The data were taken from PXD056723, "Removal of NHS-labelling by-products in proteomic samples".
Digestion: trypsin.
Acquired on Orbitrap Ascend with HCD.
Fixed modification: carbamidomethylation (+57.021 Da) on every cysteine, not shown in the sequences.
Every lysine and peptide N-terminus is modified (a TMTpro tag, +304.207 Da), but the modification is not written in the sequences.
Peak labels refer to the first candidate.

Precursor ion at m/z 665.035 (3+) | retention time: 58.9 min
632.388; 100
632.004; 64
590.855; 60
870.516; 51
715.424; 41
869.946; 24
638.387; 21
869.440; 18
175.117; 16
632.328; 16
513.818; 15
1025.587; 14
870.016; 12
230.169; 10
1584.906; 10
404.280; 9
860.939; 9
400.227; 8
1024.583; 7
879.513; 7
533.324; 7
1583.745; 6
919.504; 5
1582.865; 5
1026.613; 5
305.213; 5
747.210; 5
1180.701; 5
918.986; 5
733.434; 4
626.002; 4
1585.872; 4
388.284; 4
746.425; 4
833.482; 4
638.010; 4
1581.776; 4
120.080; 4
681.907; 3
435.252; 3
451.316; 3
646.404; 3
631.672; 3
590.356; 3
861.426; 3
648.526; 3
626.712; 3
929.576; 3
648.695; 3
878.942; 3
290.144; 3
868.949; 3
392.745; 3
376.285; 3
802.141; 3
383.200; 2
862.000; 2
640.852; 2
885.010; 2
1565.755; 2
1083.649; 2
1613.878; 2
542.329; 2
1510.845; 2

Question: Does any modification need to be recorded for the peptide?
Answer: Yes, specifically phosphorylation on S4.

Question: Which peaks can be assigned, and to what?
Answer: y1 (175.117); y4 (400.227); y6 (929.576); y7 2+ (513.818); y8 (1083.649); y8 2+ (542.329); y9 (1180.701); y9 2+ (590.855); b1 (404.280); b2 (533.324); b3 (646.404); y4-NH3 (383.200); y11-H3PO4 2+ (681.907); y12-H3PO4 2+ (746.425); b4-H3PO4 (715.424); a1 (376.285); tag ion (305.213)

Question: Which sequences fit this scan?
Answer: {"VELS(ph)PGPPKPAGR": "99%"}

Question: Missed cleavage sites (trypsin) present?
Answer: Zero.

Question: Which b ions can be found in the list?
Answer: b1, b2 and b3.